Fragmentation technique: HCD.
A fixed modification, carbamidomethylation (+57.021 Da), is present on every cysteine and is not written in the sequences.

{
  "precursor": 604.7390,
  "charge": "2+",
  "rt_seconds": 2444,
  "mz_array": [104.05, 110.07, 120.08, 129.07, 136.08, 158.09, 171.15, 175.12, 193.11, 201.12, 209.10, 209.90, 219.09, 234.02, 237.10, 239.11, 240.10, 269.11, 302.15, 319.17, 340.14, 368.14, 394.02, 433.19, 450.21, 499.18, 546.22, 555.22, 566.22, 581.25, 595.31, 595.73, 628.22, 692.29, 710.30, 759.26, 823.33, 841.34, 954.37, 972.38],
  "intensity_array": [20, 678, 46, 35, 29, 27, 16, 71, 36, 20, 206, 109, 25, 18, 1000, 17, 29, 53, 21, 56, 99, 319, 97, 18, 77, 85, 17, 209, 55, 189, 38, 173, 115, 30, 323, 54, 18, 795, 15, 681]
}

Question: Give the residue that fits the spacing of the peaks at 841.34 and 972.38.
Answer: The difference is 131.04, which corresponds to methionine (M), residue mass 131.04.

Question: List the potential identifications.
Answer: (+42.01)-GHMMEMMGSR, 0.99

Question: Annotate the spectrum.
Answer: 237.10 [b2], 841.34 [y7], 972.38 [y8], 110.07 [H immonium], 710.30 [y6], 368.14 [b3], 555.22 [y9^2+], 209.10 [a2], 581.25 [y5], 595.73 [precursor-H2O^2+], 628.22 [b5], 340.14 [a3], 499.18 [b4], 450.21 [y4], 175.12 [y1], 319.17 [y3], 759.26 [b6], 269.11 [int HM], 692.29 [y6-H2O], 158.09 [y1-NH3], 219.09 [b2-H2O], 302.15 [y3-NH3], 104.05 [M immonium], 823.33 [y7-H2O], 433.19 [y4-NH3], 546.22 [y9-H2O^2+], 954.37 [y8-H2O]

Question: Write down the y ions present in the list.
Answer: y1, y3, y4, y5, y6, y7, y8 and y9.